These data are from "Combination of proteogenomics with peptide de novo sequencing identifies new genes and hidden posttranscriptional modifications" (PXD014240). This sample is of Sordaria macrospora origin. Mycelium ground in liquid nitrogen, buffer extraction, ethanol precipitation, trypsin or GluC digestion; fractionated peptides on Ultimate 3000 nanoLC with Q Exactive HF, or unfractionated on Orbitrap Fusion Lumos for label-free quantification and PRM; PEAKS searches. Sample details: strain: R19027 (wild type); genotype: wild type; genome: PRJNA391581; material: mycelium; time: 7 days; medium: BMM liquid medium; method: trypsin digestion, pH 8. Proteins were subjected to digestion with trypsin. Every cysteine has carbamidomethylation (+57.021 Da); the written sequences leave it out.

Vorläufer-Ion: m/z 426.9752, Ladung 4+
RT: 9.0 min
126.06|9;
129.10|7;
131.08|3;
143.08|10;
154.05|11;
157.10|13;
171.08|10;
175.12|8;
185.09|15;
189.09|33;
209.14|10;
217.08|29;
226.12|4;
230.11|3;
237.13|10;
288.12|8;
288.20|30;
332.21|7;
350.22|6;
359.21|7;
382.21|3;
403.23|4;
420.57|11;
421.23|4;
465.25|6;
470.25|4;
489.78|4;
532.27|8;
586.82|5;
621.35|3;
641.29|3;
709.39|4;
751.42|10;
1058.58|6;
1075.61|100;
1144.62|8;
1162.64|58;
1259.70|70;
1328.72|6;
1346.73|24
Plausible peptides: {"SEAASPSPARPALGHTR": 0.99}
Chemical formula: C71H117N25O24; Calculated mass: 1703.8703 Da; Error: +0.8 ppm; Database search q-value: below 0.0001; Protein: Gelsolin (SMACR_02222, A0A8S8ZRN0); Position in protein: 1000-1016; Organism: Sordaria macrospora; Observed mass: 1703.872 Da; Residues the ladder does not order: S1-E2, A9-R10, P11-L13, G14-T16
Assigned peaks: {"y10": 1075.61, "y12": 1259.70, "y11": 1162.64, "a2": 189.09, "b2": 217.08, "y13": 1346.73, "SP internal": 185.09, "SP-28 internal": 157.10, "y12^3": 420.57, "y7": 751.42, "AA internal": 143.08, "y1": 175.12, "b3": 288.12, "y11-18": 1144.62, "y10^3": 359.21, "y13-18": 1328.72, "y10-17": 1058.58, "y9^2": 489.78, "y14^2": 709.39, "y4": 470.25, "AAS internal": 230.11, "y12-18^2": 621.35}